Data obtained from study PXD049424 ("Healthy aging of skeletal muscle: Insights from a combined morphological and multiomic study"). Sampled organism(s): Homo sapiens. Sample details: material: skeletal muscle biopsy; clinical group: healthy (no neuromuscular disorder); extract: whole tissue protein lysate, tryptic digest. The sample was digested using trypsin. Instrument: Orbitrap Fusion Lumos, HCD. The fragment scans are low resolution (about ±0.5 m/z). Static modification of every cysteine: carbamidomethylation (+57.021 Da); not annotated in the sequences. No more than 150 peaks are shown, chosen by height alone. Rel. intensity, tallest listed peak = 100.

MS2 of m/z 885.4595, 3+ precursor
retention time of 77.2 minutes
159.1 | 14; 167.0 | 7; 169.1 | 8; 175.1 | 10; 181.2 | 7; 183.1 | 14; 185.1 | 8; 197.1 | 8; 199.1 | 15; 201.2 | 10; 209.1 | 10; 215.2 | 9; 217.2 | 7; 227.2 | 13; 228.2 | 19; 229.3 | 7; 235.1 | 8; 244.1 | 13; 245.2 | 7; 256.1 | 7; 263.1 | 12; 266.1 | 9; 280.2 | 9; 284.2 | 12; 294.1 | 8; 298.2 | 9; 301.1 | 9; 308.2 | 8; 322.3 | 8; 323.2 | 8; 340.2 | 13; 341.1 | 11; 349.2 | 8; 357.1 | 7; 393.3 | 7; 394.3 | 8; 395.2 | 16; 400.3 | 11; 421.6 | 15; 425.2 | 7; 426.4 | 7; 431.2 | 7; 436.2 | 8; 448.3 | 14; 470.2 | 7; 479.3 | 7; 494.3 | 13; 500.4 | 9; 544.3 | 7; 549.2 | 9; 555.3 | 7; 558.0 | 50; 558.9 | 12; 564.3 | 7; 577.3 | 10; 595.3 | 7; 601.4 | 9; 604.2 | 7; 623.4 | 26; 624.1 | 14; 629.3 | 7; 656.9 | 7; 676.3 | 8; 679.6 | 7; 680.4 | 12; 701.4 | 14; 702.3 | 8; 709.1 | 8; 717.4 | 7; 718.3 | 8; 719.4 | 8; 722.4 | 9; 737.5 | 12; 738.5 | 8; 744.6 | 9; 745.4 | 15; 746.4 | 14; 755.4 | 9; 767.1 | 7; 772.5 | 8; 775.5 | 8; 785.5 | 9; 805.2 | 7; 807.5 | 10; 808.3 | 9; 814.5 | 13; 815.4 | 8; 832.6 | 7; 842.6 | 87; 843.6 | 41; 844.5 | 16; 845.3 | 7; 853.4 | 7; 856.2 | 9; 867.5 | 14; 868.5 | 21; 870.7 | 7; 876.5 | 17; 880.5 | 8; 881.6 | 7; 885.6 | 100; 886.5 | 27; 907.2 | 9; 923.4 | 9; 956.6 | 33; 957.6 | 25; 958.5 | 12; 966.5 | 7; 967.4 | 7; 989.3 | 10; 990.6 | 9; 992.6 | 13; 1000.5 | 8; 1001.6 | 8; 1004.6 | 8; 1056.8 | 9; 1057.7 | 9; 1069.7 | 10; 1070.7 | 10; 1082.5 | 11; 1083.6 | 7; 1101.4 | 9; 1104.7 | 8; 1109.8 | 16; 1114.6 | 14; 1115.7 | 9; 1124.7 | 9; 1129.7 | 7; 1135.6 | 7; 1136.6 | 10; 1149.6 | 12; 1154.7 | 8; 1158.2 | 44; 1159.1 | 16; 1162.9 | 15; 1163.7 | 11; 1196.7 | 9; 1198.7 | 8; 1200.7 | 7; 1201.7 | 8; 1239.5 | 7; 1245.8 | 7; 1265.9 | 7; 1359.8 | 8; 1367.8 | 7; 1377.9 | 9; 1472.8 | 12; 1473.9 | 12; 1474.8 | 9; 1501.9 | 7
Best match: EPLPPIQQHIWNMLN[Deamidated]PPAEVTTK
Estimated confidence: uncertain, 55%
Other candidates: EPLPPIQQHIWN[Deamidated]MLNPPAEVTTK [outside chance, 15%]; EPLPPIQQ[Deamidated]HIWNMLNPPAEVTTK [outside chance, 15%]
The fragments leave the site open.
Organism: Homo sapiens; Observed mass: 2653.357 Da
Ions assigned for the first candidate: 159.1 (W immonium), 199.1 (a2), 209.1 (b2-H2O), 227.2 (b2), 322.3 (b3-H2O), 340.2 (b3), 349.2 (y3), 448.3 (y4), 577.3 (y5), 601.4 (y11++), 629.3 (b6-H2O), 745.4 (y7), 775.5 (b7), 842.6 (y8), 843.6 (y8 13C), 876.5 (y15++), 907.2 (b15++), 1109.8 (y19++), 1158.2 (y20++), 1201.7 (y11), 1245.8 (b22-H2O++), 1501.9 (y13)